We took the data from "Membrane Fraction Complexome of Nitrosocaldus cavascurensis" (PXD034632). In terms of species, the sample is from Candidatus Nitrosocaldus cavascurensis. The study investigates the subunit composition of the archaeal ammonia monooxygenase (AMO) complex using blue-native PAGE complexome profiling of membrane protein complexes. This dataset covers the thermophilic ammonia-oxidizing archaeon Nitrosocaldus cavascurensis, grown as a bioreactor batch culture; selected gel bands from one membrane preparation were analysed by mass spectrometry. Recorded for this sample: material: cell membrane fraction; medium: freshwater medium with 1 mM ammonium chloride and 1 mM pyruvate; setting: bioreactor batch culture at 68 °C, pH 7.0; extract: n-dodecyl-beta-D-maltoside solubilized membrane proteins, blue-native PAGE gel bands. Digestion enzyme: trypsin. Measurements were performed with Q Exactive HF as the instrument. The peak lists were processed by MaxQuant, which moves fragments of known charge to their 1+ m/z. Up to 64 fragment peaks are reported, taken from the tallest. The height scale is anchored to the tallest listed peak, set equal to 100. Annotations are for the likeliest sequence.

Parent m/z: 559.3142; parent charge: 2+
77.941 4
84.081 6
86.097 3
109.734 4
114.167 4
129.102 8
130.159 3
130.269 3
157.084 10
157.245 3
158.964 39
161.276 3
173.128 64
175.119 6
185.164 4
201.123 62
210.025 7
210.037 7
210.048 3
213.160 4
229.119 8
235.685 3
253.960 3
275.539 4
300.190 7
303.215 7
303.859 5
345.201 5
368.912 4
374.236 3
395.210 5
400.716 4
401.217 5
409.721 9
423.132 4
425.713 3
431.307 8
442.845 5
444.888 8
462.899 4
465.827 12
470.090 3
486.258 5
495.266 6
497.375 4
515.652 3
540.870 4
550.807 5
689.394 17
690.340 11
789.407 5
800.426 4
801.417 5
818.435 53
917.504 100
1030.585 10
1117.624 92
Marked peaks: 303.215 = y2 +RK, 431.307 = y3 +K, 689.394 = y5 +EE, 345.201 = y5++, 818.435 = y6 +E, 409.721 = y6++, 917.504 = y7 +V, 1030.585 = y8 +L, 201.123 = b2 +SL, 300.190 = b3 +V, 486.258 = b8++, 129.102 = y1-H2O, 800.426 = y6-H2O, 801.417 = y6-NH3, 400.716 = y6-H2O++, 173.128 = a2, 550.807 = precursor-NH3++, 1117.624 = precursor, 185.164 = LV-CO internal, 213.160 = LV internal, 229.119 = VE internal, 84.081 = imm K-NH3, 86.097 = imm L/I
Suggested sequence: SLVEEEKRK
How sure: 99%
PTMs: none | Protein's organism: Candidatus Nitrosocaldus | Precursor neutral mass: 1116.614 Da